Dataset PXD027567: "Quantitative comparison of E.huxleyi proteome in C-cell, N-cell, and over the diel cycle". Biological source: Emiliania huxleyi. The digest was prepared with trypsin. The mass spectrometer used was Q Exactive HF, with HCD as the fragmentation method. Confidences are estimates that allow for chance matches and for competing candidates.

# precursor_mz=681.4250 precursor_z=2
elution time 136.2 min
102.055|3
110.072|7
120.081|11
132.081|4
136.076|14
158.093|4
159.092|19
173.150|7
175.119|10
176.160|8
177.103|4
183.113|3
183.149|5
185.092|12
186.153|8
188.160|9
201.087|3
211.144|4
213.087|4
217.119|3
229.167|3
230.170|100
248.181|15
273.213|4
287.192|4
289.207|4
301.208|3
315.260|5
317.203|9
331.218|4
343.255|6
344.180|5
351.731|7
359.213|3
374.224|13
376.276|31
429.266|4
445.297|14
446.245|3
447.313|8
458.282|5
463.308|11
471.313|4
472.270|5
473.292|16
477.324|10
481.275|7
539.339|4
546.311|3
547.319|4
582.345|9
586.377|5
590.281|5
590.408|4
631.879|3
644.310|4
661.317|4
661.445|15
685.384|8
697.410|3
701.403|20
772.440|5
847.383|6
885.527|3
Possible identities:
#1 (+229.16)-SGVIDALTK(+229.16) (0.99)
Chemical formula: C55[13C]8H110N12[15N]2O18; Calculated monoisotopic mass: 1360.8332 Da; Cleavages seen: 8 of 8; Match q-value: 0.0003
Labelled peaks:
* 230.17 = whole tag
* 289.21 = a1
* 317.20 = b1
* 374.22 = b2
* 376.28 = y1
* 445.30 = a3
* 473.29 = b3
* 477.32 = y2
* 586.38 = b4
* 590.41 = y3
* 661.45 = y4
* 701.40 = b5
* 772.44 = b6
* 885.53 = b7